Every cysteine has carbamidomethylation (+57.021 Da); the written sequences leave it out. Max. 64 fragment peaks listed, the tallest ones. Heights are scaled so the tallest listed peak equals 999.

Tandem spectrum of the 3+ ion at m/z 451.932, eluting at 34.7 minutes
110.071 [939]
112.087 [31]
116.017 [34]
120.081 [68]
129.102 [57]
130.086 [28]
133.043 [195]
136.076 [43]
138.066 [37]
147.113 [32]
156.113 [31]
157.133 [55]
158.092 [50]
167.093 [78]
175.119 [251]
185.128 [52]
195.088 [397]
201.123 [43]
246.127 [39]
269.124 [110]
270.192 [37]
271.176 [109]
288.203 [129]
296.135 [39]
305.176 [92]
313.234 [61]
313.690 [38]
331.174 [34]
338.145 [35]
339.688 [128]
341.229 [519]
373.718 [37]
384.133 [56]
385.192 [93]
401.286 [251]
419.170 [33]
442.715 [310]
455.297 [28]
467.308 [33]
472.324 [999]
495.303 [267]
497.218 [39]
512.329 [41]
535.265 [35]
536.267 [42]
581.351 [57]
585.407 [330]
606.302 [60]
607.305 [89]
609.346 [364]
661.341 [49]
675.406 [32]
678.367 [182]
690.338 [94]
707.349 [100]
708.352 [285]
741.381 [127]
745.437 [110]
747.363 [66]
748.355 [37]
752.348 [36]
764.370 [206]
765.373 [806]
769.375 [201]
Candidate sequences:
1. RLAPGNCLAILR (confidence 99%)
Fragment matches: 472.324 [y(4)] | 341.229 [b(3)] | 609.346 [b(6)] | 585.407 [y(5)] | 495.303 [b(5)] | 401.286 [y(3)] | 175.119 [y(1)] | 769.375 [b(7)] | 133.043 [imm(C(cam))] | 288.203 [y(2)] | 741.381 [a(7)] | 269.124 [PGN internal] | 745.437 [y(6)] | 271.176 [y(2)-NH3] | 385.192 [b(7)^2+] | 305.176 [b(6)^2+] | 313.234 [a(3)] | 581.351 [a(6)] | 157.133 [LA-CO internal] | 185.128 [LA internal] | 158.092 [y(1)-NH3] | 270.192 [b(2)] | 752.348 [b(7)-NH3] | 467.308 [a(5)] | 112.087 [imm(R-NH3)] | 455.297 [y(4)-NH3]

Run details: Taxonomy: Homo sapiens. The sample: material: right atrium biopsy; clinical group: mitral valve regurgitation; fraction: 6. Enzymatic digestion was performed using trypsin. The measurements used Q Exactive as the mass spectrometer and HCD for fragmentation.